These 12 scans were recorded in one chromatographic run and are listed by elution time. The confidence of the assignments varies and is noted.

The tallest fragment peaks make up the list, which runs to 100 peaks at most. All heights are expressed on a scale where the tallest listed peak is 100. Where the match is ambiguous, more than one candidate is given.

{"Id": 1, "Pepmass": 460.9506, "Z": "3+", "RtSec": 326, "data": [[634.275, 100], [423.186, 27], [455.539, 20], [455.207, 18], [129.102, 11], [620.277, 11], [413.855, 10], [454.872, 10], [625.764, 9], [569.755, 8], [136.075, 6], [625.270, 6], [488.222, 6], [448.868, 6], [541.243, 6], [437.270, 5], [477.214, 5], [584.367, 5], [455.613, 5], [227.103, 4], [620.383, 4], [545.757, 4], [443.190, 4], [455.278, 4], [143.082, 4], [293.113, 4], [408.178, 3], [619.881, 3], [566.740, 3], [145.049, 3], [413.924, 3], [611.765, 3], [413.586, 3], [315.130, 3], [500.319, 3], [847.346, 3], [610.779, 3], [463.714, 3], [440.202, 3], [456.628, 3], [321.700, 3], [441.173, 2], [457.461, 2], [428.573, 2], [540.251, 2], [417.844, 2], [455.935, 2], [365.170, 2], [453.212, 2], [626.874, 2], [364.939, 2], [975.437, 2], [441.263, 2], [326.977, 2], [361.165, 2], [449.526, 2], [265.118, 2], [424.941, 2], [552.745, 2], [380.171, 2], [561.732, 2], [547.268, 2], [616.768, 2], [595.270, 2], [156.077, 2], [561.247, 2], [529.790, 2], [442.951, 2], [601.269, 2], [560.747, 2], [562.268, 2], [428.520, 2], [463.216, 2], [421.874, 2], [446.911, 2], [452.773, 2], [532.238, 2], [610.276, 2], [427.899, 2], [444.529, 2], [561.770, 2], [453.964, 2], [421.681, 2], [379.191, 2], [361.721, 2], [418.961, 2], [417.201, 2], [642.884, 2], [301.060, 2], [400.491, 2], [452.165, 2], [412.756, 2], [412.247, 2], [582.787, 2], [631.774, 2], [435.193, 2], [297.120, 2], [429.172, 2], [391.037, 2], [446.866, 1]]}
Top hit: no confident match

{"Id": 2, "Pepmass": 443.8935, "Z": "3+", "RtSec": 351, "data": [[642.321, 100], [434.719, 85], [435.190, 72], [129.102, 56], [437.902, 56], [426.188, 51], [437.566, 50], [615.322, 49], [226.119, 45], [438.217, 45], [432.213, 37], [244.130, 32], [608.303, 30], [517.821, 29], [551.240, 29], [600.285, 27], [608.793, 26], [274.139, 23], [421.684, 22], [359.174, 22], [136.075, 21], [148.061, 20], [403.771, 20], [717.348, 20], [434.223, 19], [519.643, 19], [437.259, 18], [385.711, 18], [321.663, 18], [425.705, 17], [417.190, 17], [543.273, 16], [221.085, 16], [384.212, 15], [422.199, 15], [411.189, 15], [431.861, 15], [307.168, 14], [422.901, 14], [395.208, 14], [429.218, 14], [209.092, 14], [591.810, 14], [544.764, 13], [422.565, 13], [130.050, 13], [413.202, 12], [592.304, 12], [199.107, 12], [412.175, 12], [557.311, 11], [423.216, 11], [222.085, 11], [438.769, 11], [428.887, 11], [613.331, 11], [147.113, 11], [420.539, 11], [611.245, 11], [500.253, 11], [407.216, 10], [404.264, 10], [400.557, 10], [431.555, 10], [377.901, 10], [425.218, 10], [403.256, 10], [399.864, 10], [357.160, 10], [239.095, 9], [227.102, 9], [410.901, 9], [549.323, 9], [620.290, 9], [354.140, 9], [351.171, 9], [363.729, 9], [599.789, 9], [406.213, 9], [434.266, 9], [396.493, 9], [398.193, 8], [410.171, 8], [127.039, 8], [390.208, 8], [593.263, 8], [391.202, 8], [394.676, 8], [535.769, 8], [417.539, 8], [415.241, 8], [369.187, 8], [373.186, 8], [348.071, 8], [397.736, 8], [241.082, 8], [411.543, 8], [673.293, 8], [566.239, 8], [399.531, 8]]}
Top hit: IQKNEPTKENE
How sure: very likely
Molecular formula: C55H92N16O22 | Precursor mass error: +1.1 ppm | Intensity explained: 13% | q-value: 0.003
Labelled peaks:
| m/z | ion |
|---|---|
| 148.061 | y1 |
| 620.290 | y5 |
| 717.348 | y6 |
| 359.174 | y6++ |
| 544.764 | y9++ |
| 608.793 | y10++ |
| 613.331 | b5 |
| 307.168 | b5++ |
| 591.810 | b10++ |
| 130.050 | y1-H2O |
| 599.789 | y10-H2O++ |
| 600.285 | y10-NH3++ |
| 438.217 | precursor-NH3+++ |

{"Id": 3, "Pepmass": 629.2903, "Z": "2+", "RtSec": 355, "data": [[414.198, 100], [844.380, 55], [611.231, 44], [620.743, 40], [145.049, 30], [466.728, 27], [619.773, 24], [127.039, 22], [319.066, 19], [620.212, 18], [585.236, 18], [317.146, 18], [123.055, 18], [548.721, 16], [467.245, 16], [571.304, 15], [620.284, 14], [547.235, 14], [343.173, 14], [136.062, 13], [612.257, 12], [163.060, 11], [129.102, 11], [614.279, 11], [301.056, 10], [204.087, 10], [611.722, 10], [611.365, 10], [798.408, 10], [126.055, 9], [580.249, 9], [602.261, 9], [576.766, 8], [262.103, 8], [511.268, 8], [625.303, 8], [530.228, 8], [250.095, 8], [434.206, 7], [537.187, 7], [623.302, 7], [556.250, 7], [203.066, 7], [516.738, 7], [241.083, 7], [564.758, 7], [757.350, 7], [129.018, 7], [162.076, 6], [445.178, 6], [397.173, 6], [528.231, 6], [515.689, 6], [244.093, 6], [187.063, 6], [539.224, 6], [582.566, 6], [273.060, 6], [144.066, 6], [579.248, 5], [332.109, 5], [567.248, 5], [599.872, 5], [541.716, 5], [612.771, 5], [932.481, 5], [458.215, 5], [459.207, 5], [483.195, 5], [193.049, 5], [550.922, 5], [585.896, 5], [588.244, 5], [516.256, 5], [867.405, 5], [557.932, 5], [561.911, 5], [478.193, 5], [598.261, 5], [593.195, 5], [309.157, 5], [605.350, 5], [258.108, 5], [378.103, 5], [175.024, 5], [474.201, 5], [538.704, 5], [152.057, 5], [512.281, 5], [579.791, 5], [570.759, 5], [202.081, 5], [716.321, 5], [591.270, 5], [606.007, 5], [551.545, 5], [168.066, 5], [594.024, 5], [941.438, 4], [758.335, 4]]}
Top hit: SDEQKQQPPNS
How sure: very likely
Molecular formula: C50H80N16O22 | Precursor mass error: +2.2 ppm | Intensity explained: 23% | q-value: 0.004
Labelled peaks:
| m/z | ion |
|---|---|
| 317.146 | y3 |
| 414.198 | y4 |
| 798.408 | y7 |
| 203.066 | b2 |
| 332.109 | b3 |
| 716.321 | b6 |
| 844.380 | b7 |
| 941.438 | b8 |
| 576.766 | b10++ |
| 202.081 | y2-H2O |
| 397.173 | y4-NH3 |
| 620.284 | precursor-H2O++ |
| 309.157 | PPN internal |

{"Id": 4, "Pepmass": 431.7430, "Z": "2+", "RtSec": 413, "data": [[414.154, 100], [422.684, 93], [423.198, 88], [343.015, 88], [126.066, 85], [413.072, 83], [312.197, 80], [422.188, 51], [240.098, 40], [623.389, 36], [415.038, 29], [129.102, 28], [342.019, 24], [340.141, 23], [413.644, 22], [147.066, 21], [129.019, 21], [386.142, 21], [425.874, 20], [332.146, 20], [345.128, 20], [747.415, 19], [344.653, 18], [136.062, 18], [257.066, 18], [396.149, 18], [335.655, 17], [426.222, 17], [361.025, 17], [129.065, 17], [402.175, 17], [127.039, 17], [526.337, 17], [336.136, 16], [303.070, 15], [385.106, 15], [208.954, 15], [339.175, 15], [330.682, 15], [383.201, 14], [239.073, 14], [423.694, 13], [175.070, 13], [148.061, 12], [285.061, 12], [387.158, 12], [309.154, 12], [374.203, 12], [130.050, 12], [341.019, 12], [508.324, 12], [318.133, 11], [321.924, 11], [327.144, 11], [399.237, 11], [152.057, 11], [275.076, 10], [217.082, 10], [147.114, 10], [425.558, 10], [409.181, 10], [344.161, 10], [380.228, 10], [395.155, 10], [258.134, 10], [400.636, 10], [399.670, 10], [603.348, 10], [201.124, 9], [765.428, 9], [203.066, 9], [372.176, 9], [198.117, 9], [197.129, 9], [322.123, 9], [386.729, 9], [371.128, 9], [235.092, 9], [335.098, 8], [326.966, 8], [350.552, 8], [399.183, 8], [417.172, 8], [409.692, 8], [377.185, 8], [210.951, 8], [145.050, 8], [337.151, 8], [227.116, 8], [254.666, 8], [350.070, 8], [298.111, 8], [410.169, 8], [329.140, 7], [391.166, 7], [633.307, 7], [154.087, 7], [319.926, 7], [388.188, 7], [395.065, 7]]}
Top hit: [Gln->pyro-Glu]-QQPPGKKP
How sure: long shot
Labelled peaks:
| m/z | ion |
|---|---|
| 526.337 | y5 |
| 623.389 | y6 |
| 312.197 | y6++ |
| 240.098 | b2 |
| 337.151 | b3 |
| 747.415 | b7 |
| 309.154 | a3 |

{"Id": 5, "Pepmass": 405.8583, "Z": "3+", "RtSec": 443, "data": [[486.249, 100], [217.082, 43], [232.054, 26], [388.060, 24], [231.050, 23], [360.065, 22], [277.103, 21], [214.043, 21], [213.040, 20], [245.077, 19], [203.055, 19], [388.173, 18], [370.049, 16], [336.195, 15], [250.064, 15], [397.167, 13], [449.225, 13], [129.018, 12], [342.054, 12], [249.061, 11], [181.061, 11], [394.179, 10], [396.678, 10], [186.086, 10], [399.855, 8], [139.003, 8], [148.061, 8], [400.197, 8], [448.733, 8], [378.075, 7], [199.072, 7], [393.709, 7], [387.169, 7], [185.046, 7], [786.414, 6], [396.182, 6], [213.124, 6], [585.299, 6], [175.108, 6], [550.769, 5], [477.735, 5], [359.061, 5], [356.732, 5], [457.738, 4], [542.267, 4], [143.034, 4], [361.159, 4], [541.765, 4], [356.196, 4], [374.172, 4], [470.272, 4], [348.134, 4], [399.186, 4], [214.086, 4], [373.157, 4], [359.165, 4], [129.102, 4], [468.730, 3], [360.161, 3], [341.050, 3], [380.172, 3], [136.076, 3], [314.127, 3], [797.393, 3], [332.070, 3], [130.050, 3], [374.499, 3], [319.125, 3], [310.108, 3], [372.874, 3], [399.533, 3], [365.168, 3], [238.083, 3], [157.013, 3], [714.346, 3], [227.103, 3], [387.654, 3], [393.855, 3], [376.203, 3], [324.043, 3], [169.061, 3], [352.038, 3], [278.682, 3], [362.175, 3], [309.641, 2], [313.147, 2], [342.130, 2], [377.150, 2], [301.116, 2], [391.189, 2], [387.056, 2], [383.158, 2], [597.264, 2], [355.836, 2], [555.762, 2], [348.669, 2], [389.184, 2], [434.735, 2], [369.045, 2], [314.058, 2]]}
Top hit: not identified

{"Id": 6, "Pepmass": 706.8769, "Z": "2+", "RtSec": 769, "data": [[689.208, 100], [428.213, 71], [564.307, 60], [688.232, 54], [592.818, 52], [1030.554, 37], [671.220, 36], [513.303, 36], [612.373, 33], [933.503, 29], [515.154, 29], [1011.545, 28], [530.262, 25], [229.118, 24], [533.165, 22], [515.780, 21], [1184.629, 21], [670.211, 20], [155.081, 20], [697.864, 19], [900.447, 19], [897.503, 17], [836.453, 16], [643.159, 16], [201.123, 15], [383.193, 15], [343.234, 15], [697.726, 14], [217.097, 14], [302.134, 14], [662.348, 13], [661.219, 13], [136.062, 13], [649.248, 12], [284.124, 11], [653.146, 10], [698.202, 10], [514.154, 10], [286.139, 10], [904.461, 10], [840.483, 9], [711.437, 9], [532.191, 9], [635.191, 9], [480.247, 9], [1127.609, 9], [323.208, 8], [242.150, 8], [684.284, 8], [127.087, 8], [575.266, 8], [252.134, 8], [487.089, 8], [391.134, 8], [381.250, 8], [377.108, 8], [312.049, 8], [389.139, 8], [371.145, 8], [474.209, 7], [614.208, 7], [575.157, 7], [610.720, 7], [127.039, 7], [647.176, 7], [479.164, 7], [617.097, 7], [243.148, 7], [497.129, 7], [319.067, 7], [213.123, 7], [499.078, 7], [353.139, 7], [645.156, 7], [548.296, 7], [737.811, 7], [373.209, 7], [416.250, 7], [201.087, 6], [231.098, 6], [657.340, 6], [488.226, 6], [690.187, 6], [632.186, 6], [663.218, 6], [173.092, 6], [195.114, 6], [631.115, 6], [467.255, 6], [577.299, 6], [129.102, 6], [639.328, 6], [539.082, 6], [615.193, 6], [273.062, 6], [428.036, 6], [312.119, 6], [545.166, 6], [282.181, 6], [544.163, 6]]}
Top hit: VEGPPPPPEPPKTA
How sure: near certain
Molecular formula: C65H101N15O20 | Precursor mass error: +3.2 ppm | Intensity explained: 33% | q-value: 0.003
Labelled peaks:
| m/z | ion |
|---|---|
| 416.250 | y4 |
| 513.303 | y5 |
| 836.453 | y8 |
| 933.503 | y9 |
| 467.255 | y9++ |
| 1030.554 | y10 |
| 515.780 | y10++ |
| 1127.609 | y11 |
| 564.307 | y11++ |
| 1184.629 | y12 |
| 592.818 | y12++ |
| 657.340 | y13++ |
| 229.118 | b2 |
| 286.139 | b3 |
| 383.193 | b4 |
| 480.247 | b5 |
| 577.299 | b6 |
| 900.447 | b9 |
| 662.348 | b13++ |
| 173.092 | y2-H2O |
| 201.123 | a2 |
| 697.864 | precursor-H2O++ |
| 252.134 | GPP internal |
| 284.124 | EGP internal |
| 323.208 | PPK internal |

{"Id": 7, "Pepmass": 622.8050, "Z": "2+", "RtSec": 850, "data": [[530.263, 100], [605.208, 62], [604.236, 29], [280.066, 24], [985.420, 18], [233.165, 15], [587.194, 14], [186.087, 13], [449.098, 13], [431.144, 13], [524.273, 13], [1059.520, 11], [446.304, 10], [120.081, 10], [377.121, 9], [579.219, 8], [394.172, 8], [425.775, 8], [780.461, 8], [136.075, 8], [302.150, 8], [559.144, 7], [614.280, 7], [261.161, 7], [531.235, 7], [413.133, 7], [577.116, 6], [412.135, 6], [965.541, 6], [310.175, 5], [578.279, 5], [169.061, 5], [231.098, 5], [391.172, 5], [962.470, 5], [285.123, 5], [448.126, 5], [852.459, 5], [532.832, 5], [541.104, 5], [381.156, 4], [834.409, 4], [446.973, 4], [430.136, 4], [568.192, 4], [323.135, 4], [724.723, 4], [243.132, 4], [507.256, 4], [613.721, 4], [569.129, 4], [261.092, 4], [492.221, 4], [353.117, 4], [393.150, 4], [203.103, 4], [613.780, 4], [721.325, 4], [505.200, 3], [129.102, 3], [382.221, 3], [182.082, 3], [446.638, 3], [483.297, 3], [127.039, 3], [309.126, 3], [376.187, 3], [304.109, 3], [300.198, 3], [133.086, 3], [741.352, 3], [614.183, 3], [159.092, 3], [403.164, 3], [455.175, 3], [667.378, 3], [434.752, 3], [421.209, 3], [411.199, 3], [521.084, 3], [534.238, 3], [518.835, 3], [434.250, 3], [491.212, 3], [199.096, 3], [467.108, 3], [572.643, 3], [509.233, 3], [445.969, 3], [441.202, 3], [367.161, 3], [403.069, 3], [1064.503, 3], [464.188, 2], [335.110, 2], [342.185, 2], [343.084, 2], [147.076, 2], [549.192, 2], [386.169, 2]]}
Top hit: unknown

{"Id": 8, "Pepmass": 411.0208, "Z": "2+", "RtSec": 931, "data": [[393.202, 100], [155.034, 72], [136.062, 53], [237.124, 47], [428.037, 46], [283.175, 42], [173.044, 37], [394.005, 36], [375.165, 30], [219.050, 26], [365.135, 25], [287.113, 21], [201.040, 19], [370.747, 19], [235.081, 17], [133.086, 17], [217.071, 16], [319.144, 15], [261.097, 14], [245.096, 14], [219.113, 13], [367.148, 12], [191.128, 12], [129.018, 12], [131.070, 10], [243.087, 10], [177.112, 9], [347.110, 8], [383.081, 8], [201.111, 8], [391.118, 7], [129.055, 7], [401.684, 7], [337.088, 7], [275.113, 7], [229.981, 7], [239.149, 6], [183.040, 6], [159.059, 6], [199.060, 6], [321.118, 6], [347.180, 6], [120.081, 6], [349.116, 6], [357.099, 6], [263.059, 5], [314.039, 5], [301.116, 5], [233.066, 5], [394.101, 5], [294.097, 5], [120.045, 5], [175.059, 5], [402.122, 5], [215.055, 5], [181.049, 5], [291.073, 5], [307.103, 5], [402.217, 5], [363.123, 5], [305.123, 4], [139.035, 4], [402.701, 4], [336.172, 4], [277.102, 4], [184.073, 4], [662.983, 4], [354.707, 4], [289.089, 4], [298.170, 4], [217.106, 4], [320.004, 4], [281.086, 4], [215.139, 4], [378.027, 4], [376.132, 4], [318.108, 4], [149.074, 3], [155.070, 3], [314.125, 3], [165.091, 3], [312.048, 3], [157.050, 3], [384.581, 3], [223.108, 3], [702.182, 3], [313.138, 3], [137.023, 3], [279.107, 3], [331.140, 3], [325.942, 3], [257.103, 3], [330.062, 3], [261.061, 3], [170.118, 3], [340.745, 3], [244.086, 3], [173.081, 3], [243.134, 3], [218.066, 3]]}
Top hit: not identified

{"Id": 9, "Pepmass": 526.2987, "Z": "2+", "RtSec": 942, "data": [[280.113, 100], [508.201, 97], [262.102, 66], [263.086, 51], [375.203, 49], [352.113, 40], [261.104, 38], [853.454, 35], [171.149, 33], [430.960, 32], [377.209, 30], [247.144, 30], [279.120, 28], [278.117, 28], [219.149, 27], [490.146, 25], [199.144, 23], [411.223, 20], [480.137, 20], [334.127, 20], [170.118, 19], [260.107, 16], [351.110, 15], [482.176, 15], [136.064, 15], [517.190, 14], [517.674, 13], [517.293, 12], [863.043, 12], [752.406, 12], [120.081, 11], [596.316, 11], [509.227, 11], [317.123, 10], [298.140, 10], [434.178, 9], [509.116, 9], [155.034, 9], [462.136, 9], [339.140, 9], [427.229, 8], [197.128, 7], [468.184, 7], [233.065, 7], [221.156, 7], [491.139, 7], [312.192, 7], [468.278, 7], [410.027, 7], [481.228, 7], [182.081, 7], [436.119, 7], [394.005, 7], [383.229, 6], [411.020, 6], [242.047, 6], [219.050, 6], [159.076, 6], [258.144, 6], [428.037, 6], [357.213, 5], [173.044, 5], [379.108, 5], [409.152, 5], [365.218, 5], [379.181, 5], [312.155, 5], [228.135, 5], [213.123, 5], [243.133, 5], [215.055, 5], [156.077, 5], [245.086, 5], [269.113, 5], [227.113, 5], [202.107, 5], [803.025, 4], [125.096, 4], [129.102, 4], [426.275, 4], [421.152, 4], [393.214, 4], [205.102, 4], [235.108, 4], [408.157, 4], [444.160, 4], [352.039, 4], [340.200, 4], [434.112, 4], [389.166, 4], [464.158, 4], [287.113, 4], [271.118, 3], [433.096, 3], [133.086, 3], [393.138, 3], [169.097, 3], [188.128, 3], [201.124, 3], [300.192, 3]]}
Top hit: VVTGVANALAH
How sure: very likely
Molecular formula: C46H78N14O14 | Precursor mass error: +0.6 ppm | Intensity explained: 12% | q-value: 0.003
Labelled peaks:
| m/z | ion |
|---|---|
| 156.077 | y1 |
| 227.113 | y2 |
| 340.200 | y3 |
| 596.316 | y6 |
| 752.406 | y8 |
| 853.454 | y9 |
| 427.229 | y9++ |
| 199.144 | b2 |
| 300.192 | b3 |
| 357.213 | b4 |
| 171.149 | a2 |
| 517.293 | precursor-H2O++ |

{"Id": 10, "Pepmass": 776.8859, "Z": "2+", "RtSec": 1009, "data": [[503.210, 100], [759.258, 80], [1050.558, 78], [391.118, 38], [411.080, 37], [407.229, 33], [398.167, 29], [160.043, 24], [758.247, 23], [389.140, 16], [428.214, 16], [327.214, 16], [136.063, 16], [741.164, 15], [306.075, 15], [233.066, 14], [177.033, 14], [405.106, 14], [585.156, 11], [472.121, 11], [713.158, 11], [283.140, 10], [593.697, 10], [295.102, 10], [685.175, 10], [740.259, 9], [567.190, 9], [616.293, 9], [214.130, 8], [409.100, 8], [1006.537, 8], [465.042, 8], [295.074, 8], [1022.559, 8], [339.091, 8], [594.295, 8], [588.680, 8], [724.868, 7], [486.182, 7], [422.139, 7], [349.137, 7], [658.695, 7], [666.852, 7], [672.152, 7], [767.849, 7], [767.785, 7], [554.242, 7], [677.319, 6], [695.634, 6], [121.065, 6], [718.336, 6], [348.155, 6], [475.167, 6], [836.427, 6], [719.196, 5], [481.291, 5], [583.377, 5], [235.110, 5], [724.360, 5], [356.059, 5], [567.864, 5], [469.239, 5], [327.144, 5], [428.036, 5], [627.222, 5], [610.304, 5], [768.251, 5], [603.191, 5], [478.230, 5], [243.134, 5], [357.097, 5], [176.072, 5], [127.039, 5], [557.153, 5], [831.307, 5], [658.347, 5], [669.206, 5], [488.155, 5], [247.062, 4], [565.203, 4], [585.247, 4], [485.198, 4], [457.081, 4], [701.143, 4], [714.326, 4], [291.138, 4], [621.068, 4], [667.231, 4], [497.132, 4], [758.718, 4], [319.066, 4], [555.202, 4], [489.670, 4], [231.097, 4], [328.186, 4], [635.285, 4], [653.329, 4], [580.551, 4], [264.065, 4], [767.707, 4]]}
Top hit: GRLPGPEETLPGQDS
How sure: near certain
Molecular formula: C65H105N19O25 | Precursor mass error: +2.8 ppm | Intensity explained: 29% | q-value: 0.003
Labelled peaks:
| m/z | ion |
|---|---|
| 349.137 | y3 |
| 503.210 | y5 |
| 616.293 | y6 |
| 214.130 | b2 |
| 327.214 | b3 |
| 481.291 | b5 |
| 836.427 | b8 |
| 469.239 | b9++ |
| 1050.558 | b10 |
| 666.852 | b13++ |
| 724.360 | b14++ |
| 485.198 | y5-H2O |
| 486.182 | y5-NH3 |
| 1022.559 | a10 |
| 283.140 | PGQ internal |
| 398.167 | PGQD internal |
| 724.868 | b14++ isotope |

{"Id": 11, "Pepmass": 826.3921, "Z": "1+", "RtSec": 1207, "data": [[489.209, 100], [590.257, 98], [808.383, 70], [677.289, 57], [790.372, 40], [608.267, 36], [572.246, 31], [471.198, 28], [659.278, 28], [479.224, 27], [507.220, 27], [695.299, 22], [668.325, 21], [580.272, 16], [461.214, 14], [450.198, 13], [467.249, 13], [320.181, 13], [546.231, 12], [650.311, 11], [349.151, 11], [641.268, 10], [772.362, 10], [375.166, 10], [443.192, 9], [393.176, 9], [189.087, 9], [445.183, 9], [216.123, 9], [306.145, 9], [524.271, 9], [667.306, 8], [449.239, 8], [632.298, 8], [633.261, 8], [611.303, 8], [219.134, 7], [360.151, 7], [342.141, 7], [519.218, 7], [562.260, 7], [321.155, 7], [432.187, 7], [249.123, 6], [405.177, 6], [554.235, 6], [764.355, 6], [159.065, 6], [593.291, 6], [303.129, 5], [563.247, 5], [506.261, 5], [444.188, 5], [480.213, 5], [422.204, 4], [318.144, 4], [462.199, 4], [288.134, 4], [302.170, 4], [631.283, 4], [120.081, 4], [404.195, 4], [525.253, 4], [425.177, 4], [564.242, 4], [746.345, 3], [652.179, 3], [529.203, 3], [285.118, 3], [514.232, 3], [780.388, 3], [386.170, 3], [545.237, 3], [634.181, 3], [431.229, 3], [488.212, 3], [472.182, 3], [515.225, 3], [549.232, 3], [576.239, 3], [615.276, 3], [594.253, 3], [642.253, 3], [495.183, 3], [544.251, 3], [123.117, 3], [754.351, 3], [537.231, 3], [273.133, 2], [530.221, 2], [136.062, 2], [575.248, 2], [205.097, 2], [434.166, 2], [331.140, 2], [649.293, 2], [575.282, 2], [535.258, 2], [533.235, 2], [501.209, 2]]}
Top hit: GTGSGFTSL
How sure: near certain
Molecular formula: C35H55N9O14 | Precursor mass error: -2.4 ppm | Intensity explained: 60% | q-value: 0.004
Labelled peaks:
| m/z | ion |
|---|---|
| 219.134 | y2 |
| 320.181 | y3 |
| 467.249 | y4 |
| 524.271 | y5 |
| 611.303 | y6 |
| 668.325 | y7 |
| 303.129 | b4 |
| 360.151 | b5 |
| 507.220 | b6 |
| 608.267 | b7 |
| 695.299 | b8 |
| 302.170 | y3-H2O |
| 449.239 | y4-H2O |
| 506.261 | y5-H2O |
| 593.291 | y6-H2O |
| 650.311 | y7-H2O |
| 285.118 | b4-H2O |
| 342.141 | b5-H2O |
| 489.209 | b6-H2O |
| 590.257 | b7-H2O |
| 677.289 | b8-H2O |
| 479.224 | a6 |
| 580.272 | a7 |
| 667.306 | a8 |
| 808.383 | precursor-H2O |
| 189.087 | TS internal |
| 205.097 | GF internal |
| 249.123 | FT internal |
| 288.134 | GFT-H2O internal |
| 306.145 | GFT internal |
| 349.151 | GSGF internal |
| 393.176 | SGFT internal |
| 120.081 | imm F |

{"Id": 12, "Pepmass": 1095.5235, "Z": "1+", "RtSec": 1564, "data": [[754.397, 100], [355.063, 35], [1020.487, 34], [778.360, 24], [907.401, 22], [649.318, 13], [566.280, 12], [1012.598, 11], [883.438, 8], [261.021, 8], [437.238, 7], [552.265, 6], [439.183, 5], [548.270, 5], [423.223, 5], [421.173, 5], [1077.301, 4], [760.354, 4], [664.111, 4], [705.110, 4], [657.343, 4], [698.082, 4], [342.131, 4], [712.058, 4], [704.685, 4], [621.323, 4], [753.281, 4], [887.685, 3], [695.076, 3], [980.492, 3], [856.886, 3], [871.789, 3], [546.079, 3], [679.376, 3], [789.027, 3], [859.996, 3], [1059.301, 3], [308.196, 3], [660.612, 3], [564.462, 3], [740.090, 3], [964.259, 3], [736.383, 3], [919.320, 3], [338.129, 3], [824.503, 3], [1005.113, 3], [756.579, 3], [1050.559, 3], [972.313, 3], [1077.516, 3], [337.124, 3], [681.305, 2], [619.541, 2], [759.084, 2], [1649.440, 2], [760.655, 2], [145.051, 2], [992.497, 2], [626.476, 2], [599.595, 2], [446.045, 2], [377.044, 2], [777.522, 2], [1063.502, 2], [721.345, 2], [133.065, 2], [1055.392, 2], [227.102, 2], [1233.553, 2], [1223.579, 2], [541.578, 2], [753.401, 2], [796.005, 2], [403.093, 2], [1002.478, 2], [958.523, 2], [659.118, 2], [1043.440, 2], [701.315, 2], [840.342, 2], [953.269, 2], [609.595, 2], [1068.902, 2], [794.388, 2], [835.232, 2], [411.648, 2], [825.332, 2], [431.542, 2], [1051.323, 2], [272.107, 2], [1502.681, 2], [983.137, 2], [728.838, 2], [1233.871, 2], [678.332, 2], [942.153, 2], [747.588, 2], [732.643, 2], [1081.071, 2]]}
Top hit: DPEPPLEELG
How sure: near certain
Molecular formula: C48H74N10O19 | Precursor mass error: +2.8 ppm | Intensity explained: 50% | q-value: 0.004
Labelled peaks:
| m/z | ion |
|---|---|
| 657.343 | y6 |
| 754.397 | y7 |
| 883.438 | y8 |
| 980.492 | y9 |
| 342.131 | b3 |
| 439.183 | b4 |
| 649.318 | b6 |
| 778.360 | b7 |
| 907.401 | b8 |
| 1020.487 | b9 |
| 736.383 | y7-H2O |
| 760.354 | b7-H2O |
| 1002.478 | b9-H2O |
| 621.323 | a6 |
| 992.497 | a9 |
| 1077.516 | precursor-H2O |
| 227.102 | PE internal |
| 308.196 | PPL internal |
| 437.238 | EPPL internal |
| 566.280 | PPLEE internal |

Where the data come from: Origin (species): Homo sapiens. Sample conditions: strain: A375; material: melanoma cells; genotype: wild type; extract: MHC class I immunopeptides (mild acid elution); method: Orbitrap Astral, data dependent acquisition. Enzyme field: none; sample not digested. Peptide fragmentation: HCD.